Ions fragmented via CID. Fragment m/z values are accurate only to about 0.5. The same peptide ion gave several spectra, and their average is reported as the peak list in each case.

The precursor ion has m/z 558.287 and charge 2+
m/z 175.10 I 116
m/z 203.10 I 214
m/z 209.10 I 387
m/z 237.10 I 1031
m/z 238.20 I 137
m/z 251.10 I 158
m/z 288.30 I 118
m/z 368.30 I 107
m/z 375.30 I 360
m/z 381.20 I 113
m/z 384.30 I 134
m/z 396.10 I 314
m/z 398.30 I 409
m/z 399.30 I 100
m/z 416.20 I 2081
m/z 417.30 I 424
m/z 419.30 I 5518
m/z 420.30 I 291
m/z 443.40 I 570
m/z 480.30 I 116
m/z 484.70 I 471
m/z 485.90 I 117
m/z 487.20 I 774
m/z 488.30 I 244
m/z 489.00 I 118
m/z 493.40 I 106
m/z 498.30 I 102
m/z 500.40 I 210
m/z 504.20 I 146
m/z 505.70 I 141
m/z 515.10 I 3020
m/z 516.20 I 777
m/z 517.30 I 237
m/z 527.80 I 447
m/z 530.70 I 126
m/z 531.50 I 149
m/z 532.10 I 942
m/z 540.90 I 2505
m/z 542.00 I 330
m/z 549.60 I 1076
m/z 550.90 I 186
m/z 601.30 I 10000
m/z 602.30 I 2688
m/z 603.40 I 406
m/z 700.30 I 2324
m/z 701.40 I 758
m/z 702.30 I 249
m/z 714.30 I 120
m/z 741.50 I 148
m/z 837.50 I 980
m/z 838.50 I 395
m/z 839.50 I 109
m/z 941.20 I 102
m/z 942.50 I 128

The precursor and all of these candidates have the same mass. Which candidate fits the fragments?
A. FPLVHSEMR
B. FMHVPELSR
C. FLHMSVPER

Pick B, FMHVPELSR. Matched ions (b and y): 3 for A, 12 for B and 6 for C.

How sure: 99%
Assigned peaks: 375.30 (y3), 398.30 (b3-H2O), 399.30 (b3-H2O isotope), 416.20 (b3), 417.30 (b3 isotope), 419.30 (y7^2+), 484.70 (y8^2+), 515.10 (b4), 516.20 (b4 isotope), 549.60 (parent-H2O^2+), 601.30 (y5), 602.30 (y5 isotope), 700.30 (y6), 701.40 (y6 isotope), 837.50 (y7), 838.50 (y7 isotope)